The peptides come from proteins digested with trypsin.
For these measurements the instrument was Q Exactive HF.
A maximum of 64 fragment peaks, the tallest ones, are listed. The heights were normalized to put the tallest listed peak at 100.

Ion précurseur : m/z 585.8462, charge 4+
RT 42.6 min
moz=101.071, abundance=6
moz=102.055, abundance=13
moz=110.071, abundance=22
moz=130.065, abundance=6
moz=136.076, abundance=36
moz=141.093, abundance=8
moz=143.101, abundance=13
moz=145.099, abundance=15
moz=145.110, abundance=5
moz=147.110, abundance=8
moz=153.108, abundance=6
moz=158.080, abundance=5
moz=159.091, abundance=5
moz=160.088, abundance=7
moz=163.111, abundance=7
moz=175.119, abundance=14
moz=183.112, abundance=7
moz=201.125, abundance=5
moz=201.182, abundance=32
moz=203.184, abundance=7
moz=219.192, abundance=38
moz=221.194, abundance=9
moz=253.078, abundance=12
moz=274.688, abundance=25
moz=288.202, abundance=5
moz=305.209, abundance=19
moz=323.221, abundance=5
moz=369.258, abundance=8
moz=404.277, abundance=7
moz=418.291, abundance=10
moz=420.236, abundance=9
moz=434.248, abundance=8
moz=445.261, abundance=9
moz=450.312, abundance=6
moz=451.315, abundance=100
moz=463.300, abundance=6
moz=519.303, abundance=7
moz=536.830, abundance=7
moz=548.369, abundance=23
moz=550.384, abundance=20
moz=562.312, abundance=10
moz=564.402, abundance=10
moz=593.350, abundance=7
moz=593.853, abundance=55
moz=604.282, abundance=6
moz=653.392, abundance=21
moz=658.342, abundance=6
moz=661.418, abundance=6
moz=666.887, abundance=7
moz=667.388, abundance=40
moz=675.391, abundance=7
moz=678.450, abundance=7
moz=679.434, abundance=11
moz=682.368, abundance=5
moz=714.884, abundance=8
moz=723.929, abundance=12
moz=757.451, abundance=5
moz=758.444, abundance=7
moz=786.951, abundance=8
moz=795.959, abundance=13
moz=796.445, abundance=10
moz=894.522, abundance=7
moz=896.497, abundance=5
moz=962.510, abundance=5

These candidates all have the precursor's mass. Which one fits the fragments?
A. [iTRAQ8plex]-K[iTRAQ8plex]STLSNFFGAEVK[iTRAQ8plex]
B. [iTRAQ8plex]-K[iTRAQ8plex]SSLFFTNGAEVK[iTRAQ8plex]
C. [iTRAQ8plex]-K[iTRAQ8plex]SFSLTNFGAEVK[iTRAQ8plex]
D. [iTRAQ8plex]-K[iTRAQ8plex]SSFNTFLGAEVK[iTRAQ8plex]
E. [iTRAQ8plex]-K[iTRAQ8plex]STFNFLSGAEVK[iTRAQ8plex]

E fits best. Count of matched b and y ions: 6 for A, 5 for B, 5 for C, 5 for D and 11 for E.

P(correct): 99%
Peak assignments: imm E = 102.055 | cleaved tag = 305.209 | b1++ = 369.258 | y1 = 451.315 | b3++ = 463.300 | b4++ = 536.830 | y2 = 550.384 | b5++ = 593.853 | y3-H2O = 661.418 | b6++ = 667.388 | y3 = 679.434 | b7++ = 723.929 | b8-H2O++ = 758.444 | b9-H2O++ = 786.951 | b9++ = 795.959 | y6 = 894.522